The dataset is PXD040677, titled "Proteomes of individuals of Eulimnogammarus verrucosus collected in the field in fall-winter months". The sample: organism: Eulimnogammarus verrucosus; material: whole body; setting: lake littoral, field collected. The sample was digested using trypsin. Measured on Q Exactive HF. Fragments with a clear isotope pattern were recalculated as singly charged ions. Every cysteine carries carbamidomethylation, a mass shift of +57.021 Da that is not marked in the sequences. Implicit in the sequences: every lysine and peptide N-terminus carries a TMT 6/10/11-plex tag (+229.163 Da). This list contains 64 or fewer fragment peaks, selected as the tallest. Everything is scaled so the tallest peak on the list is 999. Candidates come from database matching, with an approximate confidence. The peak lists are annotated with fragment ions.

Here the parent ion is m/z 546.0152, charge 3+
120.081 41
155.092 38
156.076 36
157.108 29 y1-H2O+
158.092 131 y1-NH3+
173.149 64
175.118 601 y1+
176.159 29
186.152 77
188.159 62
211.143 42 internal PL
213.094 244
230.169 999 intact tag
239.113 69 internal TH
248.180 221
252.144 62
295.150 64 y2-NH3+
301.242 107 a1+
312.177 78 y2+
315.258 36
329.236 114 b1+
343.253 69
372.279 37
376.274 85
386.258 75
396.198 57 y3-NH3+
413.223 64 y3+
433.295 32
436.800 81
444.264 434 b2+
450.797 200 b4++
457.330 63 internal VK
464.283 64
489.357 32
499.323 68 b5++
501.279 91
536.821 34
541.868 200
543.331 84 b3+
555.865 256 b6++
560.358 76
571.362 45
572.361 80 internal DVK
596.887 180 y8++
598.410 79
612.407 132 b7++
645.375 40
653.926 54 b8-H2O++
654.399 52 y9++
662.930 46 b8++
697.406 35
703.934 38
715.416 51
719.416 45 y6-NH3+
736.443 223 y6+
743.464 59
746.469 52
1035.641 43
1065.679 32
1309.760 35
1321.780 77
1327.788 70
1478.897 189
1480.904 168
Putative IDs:
* VDVKPLITHR: 99%
Modifications: only the fixed ones
Theoretical neutral mass: 1635.0238 Da
Precursor mass error: +0.0 ppm
Share of listed intensity explained: 60%
Cleavages seen: 9 of 9
Stretches of unproven order: none